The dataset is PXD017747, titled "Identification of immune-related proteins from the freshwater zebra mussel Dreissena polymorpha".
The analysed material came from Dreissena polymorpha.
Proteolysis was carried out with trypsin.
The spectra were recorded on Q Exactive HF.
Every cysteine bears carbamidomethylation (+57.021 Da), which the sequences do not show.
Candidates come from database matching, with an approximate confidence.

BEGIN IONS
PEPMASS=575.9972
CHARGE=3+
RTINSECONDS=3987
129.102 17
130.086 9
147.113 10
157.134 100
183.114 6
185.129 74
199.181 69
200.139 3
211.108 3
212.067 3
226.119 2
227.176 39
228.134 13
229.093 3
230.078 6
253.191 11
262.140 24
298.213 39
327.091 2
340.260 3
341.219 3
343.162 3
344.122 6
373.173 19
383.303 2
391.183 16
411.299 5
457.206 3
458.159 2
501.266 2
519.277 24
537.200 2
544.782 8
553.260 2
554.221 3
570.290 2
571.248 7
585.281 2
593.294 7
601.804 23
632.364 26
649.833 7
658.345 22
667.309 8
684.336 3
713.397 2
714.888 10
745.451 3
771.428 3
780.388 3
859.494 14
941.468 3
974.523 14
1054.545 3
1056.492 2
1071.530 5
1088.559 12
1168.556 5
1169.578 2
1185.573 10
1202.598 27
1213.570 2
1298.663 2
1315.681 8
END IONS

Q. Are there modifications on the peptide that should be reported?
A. Yes. What should be reported: deamidation on N8.

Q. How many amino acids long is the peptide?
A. Length: 15 residues.

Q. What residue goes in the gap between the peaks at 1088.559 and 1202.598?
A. Gap 114.039: asparagine (N), residue mass 114.043.

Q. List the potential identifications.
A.
#1 ALLLLNNN[Deamidated]NILKEDK 0.90

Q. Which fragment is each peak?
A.
129.102 y1-18
130.086 y1-17
147.113 y1
157.134 a2
185.129 b2
199.181 LL-28 internal
200.139 LN-28 internal
227.176 LL internal
228.134 LN internal
229.093 NN internal
230.078 NN[Deamidated] internal
262.140 y2
298.213 b3
340.260 LLL internal
341.219 LLN internal
343.162 N[Deamidated]NI internal
344.122 NNN[Deamidated] internal
373.173 y3-18
383.303 a4
391.183 y3
411.299 b4
457.206 LNNN[Deamidated] internal
501.266 y4-18
519.277 y4
544.782 y9^2
593.294 y10-17^2
601.804 y10^2
632.364 y5
649.833 y11-17^2
658.345 y11^2
714.888 y12^2
745.451 y6
771.428 y13^2
859.494 y7
974.523 y8
1071.530 y9-17
1088.559 y9
1185.573 y10-17
1202.598 y10
1298.663 y11-17
1315.681 y11

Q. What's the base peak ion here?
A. Ion a2 is the peak at m/z 157.134: the first 2 residues (AL), charge 1+, minus CO.

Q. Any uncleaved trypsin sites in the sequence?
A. Yes: after K12 (1 in all).

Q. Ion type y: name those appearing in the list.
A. y1, y2, y3, y4, y5, y6, y7, y8, y9, y10, y11, y12 and y13.

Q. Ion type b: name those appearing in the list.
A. b2, b3 and b4.